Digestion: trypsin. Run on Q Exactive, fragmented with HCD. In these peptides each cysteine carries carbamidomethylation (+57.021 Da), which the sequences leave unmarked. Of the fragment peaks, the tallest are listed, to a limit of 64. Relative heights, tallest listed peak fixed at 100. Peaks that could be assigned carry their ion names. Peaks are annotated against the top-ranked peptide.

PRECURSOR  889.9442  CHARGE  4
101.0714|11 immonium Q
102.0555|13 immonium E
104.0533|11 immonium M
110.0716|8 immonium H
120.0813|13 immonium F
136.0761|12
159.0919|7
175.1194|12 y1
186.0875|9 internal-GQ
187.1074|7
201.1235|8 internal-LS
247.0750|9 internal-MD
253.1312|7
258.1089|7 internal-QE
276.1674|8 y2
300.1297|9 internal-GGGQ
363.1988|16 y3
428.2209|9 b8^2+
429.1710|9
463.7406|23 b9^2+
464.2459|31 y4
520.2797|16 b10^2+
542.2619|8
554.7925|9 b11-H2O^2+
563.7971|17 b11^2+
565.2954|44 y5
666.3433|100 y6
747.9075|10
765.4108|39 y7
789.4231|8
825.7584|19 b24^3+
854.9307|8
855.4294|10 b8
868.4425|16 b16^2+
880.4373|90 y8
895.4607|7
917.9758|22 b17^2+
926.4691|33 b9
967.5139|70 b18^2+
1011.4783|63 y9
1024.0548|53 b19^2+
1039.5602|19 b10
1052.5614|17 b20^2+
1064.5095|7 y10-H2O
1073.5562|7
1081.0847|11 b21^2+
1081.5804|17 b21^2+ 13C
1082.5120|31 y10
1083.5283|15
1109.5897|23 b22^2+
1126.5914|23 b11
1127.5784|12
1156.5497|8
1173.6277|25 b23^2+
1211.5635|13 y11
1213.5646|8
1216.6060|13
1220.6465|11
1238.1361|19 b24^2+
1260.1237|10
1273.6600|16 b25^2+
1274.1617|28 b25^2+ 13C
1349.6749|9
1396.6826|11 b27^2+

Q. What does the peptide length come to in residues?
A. The peptide has 34 residues.

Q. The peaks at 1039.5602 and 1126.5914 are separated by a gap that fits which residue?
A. Gap 87.0312: serine (S), residue mass 87.0320.

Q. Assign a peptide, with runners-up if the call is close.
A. TERPVNSAALSPIFDHVVLGGGQEAMDVTTTSTR (near certain, 99%)